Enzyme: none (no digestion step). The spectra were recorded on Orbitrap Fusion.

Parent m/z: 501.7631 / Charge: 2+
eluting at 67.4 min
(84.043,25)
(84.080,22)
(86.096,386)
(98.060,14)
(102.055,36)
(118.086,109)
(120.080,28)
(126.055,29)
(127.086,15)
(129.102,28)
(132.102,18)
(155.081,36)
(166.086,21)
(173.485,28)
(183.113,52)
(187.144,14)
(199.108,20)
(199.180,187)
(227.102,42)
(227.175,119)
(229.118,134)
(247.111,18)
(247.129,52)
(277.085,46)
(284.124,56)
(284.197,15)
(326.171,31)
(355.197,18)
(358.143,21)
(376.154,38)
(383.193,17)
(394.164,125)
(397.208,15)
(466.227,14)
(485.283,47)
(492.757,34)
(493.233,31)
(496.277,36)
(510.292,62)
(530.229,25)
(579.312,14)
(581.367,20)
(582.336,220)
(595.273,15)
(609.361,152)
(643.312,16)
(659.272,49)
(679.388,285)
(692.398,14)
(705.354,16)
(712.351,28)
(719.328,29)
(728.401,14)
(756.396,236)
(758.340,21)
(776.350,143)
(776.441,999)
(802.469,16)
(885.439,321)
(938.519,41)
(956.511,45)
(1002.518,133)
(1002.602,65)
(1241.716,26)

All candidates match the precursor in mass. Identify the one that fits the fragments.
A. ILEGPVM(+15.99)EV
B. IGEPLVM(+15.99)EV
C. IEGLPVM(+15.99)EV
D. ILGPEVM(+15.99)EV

The answer is D, ILGPEVM(+15.99)EV. How many b and y ions match? 10 for A, 9 for B, 8 for C and 12 for D.

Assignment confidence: 99%
Interpreted peaks: 84.043 -> Imm-E-H2O; 86.096 -> Imm-L/I; 102.055 -> Imm-E; 118.086 -> y(1); 127.086 -> internal GP-CO; 155.081 -> internal GP; 199.108 -> internal PE-CO; 199.180 -> a(2); 227.102 -> internal PE; 227.175 -> b(2); 229.118 -> y(2)-H2O; 247.111 -> internal VM(+15.99); 247.129 -> y(2); 277.085 -> internal M(+15.99)E; 284.124 -> internal GPE; 284.197 -> b(3); 326.171 -> internal PEV; 376.154 -> y(3)-H2O; 383.193 -> internal GPEV; 394.164 -> y(3); 397.208 -> internal LGPE; 492.757 -> precursor-H2O++; 493.233 -> y(4); 510.292 -> b(5); 581.367 -> a(6); 609.361 -> b(6); 692.398 -> b(7)-CH4SO; 712.351 -> y(7)-CH4SO; 719.328 -> y(6); 728.401 -> a(7); 756.396 -> b(7); 758.340 -> y(7)-H2O; 776.350 -> y(7); 885.439 -> b(8); 1002.518 -> precursor